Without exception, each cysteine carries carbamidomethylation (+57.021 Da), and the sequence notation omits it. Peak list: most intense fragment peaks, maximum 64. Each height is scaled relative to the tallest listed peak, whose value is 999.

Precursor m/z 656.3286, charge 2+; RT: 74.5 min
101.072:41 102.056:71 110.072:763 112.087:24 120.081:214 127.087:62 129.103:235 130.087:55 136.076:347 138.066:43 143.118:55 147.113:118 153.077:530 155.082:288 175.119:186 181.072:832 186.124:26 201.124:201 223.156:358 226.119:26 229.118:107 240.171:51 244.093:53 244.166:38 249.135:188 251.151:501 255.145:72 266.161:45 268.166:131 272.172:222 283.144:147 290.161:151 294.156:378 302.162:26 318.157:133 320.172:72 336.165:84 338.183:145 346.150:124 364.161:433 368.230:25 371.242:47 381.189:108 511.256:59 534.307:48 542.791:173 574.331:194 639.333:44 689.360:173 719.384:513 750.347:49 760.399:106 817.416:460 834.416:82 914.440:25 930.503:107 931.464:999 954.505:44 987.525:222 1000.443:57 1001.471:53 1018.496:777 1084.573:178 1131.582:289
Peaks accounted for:
175.119: y1 +R
272.172: y2 +P
371.242: y3 +V
534.307: y4 +Y
719.384: y6 +GQ
834.416: y7 +D
931.464: y8 +P
1018.496: y9 +S
1131.582: y10 +L
181.072: b1 +(carb)-H
294.156: b2 +L
381.189: b3 +S
255.145: y2-NH3
914.440: y8-NH3
1001.471: y9-NH3
153.077: a1
266.161: a2
201.124: internal-LS
101.072: imm(Q)
110.072: imm(H)
112.087: imm(R-NH3)
136.076: imm(Y)
Best candidate: (carb)-HLSPDGQYVPR
Est. probability: 0.99
Elemental formula: C57H86N18O18; Theoretical neutral mass: 1310.6367 Da; Intensity explained: 53%; Bond coverage: 9 of 10; From protein: Anterior gradient protein 2 homolog (AGR2, O95994); Species: Homo sapiens; Order taken from the database: G6-Q7

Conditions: The sample material stems from Homo sapiens. Recorded for this sample: material: cell line; strain: JHOS4. Proteolysis: trypsin. The fragmentation method was HCD.